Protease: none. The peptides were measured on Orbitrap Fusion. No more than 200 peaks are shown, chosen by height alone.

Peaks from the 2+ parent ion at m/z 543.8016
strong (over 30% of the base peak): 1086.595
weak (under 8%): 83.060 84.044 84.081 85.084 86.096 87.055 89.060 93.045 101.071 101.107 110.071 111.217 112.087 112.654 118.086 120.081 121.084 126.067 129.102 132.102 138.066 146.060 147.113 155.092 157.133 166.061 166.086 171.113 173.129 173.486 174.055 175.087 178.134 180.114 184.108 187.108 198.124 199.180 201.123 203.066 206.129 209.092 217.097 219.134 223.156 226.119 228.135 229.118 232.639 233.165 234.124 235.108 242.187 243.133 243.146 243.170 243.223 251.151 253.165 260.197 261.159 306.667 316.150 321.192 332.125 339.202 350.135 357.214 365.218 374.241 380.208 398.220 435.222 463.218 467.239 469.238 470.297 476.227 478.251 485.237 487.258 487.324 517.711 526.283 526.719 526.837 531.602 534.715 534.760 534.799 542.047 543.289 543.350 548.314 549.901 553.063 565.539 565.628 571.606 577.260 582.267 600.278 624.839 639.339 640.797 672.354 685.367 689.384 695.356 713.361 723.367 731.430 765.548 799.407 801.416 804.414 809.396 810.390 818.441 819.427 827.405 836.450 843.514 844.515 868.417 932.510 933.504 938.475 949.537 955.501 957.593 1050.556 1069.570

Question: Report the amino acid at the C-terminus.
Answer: The residue is leucine or isoleucine (L/I).

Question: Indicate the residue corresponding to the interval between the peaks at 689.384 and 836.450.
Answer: A difference of 147.066 is observed; it matches phenylalanine (F), residue mass 147.068.

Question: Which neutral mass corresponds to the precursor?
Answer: 1085.589 Da, the result of (m/z minus 1.00728) times 2.

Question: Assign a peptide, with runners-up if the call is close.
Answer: {"HLFSDLNKL": 0.99}

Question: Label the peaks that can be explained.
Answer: 84.081 K-17 immonium; 85.084 K-17 immonium isotope; 86.096 L/I immonium; 87.055 N immonium; 101.107 K immonium; 110.071 H immonium; 120.081 F immonium; 121.084 F immonium isotope; 132.102 y1; 223.156 a2; 234.124 b4-18(2+); 242.187 y2-18; 243.170 y2-17; 251.151 b2; 260.197 y2; 316.150 int SDL; 332.125 int FSD-18; 350.135 int FSD; 357.214 y3-17; 374.241 y3; 380.208 b3-18; 398.220 b3; 463.218 int LFSD; 467.239 b4-18; 470.297 y4-17; 478.251 b8(2+); 487.324 y4; 534.799 parent-18(2+); 582.267 b5-18; 600.278 b5; 672.354 y6-17; 685.367 a6; 689.384 y6; 695.356 b6-18; 713.361 b6; 799.407 a7; 809.396 b7-18; 818.441 y7-18; 819.427 y7-17; 827.405 b7; 836.450 y7; 932.510 y8-17; 938.475 b8-17; 949.537 y8; 955.501 b8; 1086.595 parent

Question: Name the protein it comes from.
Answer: DNA topoisomerase 2-binding protein 1 (TOPBP1, Q92547), residues 1436 to 1444.

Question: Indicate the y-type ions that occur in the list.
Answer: y1, y2, y3, y4, y6, y7 and y8.

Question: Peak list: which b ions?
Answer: b2, b3, b5, b6, b7 and b8.

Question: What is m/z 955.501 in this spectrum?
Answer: At m/z 955.501 the ion is b8, which denotes the first 8 residues (HLFSDLNK), charge 1+.